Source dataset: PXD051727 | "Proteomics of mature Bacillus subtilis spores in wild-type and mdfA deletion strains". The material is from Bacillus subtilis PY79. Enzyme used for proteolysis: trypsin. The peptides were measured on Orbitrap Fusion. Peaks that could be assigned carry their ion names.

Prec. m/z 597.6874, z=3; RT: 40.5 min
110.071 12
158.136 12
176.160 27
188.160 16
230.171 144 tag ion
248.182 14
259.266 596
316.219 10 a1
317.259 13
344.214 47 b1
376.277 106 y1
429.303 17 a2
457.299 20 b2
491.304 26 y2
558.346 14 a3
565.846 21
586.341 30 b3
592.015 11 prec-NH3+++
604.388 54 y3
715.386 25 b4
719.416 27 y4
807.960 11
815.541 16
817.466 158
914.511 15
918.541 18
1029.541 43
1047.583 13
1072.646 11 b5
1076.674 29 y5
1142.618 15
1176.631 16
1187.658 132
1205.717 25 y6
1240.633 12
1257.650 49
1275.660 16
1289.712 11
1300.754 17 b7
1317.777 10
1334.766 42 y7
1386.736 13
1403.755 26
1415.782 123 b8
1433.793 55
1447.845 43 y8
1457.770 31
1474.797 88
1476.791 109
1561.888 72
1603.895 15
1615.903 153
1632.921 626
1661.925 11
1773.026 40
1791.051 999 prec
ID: (tmt)-NIEEK(tmt)DIDK(tmt), probability 99%
Bond coverage: 8 of 8
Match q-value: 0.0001
Protein's organism: Bacillus subtilis